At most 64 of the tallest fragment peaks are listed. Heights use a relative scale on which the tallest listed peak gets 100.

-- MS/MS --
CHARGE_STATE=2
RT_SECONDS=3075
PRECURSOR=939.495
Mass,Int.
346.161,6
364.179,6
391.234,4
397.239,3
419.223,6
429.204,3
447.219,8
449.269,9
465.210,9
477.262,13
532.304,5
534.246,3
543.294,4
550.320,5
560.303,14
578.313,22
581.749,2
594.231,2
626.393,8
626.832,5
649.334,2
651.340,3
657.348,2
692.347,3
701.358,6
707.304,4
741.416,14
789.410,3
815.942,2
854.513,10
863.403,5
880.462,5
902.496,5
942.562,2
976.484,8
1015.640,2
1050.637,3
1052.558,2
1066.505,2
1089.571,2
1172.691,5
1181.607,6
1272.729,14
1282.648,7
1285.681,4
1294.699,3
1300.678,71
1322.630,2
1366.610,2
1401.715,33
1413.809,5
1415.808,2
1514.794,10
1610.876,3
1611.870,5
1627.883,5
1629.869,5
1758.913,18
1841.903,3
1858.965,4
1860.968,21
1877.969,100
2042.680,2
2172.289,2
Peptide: YSIITPNILRLESEET
P(correct): 99%
Chemical formula: C83H136N20O29 | Intensity explained: 67% | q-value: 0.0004 | Source protein: Complement C3 (C3, P01024) | Location: 26-41 | Protein's organism: Homo sapiens | Precursor neutral mass: 1876.975 Da
Explained peaks:
594.23 y5
707.30 y6
863.40 y7
976.48 y8
1089.57 y9
1300.68 y11
1401.72 y12
701.36 y12^2+
1514.79 y13
1627.88 y14
364.18 b3
477.26 b4
578.31 b5
789.41 b7
902.50 b8
1413.81 b12
1629.87 b14
1758.91 b15
1282.65 y11-H2O
692.35 y12-H2O^2+
1610.88 y14-NH3
560.30 b5-H2O
657.35 b6-H2O
1611.87 b14-H2O
449.27 a4
550.32 a5
1877.97 precursor

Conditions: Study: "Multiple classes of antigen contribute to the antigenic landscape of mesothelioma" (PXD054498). The biological source of the sample is Homo sapiens. Sample details: material: pleural effusion cells; clinical group: epithelioid malignant pleural mesothelioma; extract: HLA class I peptides (W6/32 immunoprecipitation). Note that the peptides were measured with no protease digestion. Acquired on Bruker Daltonics timsTOF series.